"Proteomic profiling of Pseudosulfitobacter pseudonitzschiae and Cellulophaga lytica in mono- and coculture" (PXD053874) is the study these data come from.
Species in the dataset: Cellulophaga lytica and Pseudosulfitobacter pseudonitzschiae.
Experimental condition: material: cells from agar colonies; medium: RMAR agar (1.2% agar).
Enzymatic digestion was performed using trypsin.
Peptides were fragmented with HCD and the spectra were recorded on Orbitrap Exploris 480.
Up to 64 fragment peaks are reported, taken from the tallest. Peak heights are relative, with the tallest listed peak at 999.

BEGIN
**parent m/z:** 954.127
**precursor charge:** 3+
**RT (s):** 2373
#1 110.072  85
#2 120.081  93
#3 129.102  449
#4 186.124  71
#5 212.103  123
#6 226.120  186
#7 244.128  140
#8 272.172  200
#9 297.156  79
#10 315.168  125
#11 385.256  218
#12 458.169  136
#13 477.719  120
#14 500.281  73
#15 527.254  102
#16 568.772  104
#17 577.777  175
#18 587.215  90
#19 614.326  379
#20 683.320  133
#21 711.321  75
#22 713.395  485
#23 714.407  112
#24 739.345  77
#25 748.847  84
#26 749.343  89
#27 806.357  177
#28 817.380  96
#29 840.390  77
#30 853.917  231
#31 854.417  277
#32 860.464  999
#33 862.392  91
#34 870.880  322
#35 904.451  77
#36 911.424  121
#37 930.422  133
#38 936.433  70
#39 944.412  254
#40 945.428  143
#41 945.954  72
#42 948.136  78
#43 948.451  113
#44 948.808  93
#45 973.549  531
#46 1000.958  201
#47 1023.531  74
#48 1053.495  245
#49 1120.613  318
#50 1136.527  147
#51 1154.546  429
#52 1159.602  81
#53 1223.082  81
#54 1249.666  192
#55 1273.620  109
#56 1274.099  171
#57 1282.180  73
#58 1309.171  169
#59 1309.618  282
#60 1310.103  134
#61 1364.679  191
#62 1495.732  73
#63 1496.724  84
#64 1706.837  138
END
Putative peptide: DKATTNADHVTPNMDEFLFVNDLPR (99%)
PTMs: none; Molecular formula: C124H190N34O42S; Monoisotopic mass: 2859.3498 Da; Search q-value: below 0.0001; Source protein: D-3-phosphoglycerate dehydrogenase (Celly_0320, F0RHP6); Residues: 201-225; Taxon: Cellulophaga lytica; Observed mass: 2859.359 Da; Residues whose order the peaks leave open: D1-K2, T5-D8, P12-N13, P24-R25
What each peak is:
110.072 → imm(H)
120.081 → imm(F)
212.103 → internal PN
226.120 → b2-H2O
244.128 → b2
272.172 → y2
297.156 → b3-H2O
315.168 → b3
385.256 → y3
458.169 → internal PNMD
477.719 → b9++
500.281 → y4
527.254 → b10++
568.772 → b11-H2O++
577.777 → b11++
587.215 → internal PNMDE
614.326 → y5
683.320 → b13++
713.395 → y6
748.847 → b14++
749.343 → b14++ 13C
806.357 → b15++
817.380 → b8
853.917 → y14++
854.417 → y14++ 13C
860.464 → y7
870.880 → b16++
904.451 → y15++
944.412 → b17++
948.136 → prec-H2O+++
948.451 → prec-NH3+++
973.549 → y8
1000.958 → b18++
1053.495 → b10
1120.613 → y9
1136.527 → b11-H2O
1154.546 → b11
1223.082 → y21++
1249.666 → y10
1273.620 → y22++
1364.679 → y11
1495.732 → y12
1496.724 → y12 13C
1706.837 → y14